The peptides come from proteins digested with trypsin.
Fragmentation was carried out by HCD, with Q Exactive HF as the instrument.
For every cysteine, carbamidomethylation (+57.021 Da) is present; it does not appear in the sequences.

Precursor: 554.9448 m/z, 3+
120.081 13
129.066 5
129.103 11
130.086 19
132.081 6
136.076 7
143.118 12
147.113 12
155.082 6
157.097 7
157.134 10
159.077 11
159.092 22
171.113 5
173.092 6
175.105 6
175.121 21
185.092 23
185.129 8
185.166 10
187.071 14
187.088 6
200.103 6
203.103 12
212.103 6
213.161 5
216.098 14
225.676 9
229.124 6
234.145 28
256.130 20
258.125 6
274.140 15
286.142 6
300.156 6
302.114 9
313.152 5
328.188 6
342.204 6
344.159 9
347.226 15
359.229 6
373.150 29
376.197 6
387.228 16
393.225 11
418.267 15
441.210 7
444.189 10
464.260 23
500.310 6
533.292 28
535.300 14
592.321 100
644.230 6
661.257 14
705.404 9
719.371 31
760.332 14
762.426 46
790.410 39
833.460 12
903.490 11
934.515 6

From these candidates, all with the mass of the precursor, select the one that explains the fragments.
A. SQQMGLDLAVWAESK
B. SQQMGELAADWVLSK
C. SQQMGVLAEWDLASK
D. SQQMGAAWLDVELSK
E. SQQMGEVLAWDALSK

Answer: E (SQQMGEVLAWDALSK).

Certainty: 99%
Ions assigned: y1-H2O 129.103, y1-NH3 130.086, y1 147.113, imm W 159.092, b2 216.098, y2 234.145, int GEV 286.142, int DAL 300.156, int EVL 342.204, b3 344.159, y3 347.226, int AWD 373.150, y4 418.267, int AWDA 444.189, y5 533.292, b6-NH3 644.230, b6 661.257, y6 719.371, b7 760.332, y7 790.410, y8 903.490
Likely interfering peptide: TTALITGATAGIGAAFAR [z=3] - y1 175.121, b2 203.103, b3 274.140, y3 393.225, y4 464.260, b5 500.310, y5 535.300, y6 592.321, y7 705.404, y8 762.426, y9 833.460, y10 934.515